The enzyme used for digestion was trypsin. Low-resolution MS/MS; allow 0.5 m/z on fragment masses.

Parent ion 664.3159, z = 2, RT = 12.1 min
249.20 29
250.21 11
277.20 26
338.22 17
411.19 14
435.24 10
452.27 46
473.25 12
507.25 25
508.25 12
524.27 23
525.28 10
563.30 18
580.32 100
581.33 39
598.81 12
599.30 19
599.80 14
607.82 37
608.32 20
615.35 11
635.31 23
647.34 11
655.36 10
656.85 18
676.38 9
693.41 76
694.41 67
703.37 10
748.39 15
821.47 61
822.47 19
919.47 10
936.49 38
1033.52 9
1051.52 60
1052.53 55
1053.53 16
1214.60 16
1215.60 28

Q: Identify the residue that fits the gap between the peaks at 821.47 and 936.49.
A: The gap is 115.02, which matches aspartate (D), residue mass 115.03.

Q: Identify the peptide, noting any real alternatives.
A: IYDDQLQNYR
Match confidence: 99%

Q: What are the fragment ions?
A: 249.20 [a2]; 277.20 [b2]; 338.22 [y2]; 411.19 [y6++]; 435.24 [y3-NH3]; 452.27 [y3]; 507.25 [b4]; 563.30 [y4-NH3]; 580.32 [y4]; 581.33 [y4 iso1]; 598.81 [y9-H2O++]; 607.82 [y9++]; 635.31 [b5]; 655.36 [prec-H2O++]; 676.38 [y5-NH3]; 693.41 [y5]; 748.39 [b6]; 821.47 [y6]; 822.47 [y6 iso1]; 919.47 [y7-NH3]; 936.49 [y7]; 1033.52 [y8-H2O]; 1051.52 [y8]; 1214.60 [y9]

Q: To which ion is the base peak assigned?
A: m/z: 580.32 | Ion: y4 | Description: the last 4 residues (QNYR), charge 1+

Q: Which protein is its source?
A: Protein ERP1 (ERP1, Q05359), residues 53 to 62.

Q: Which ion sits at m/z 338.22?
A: The peak at m/z 338.22 comes from y2, that is, the last 2 residues (YR), charge 1+.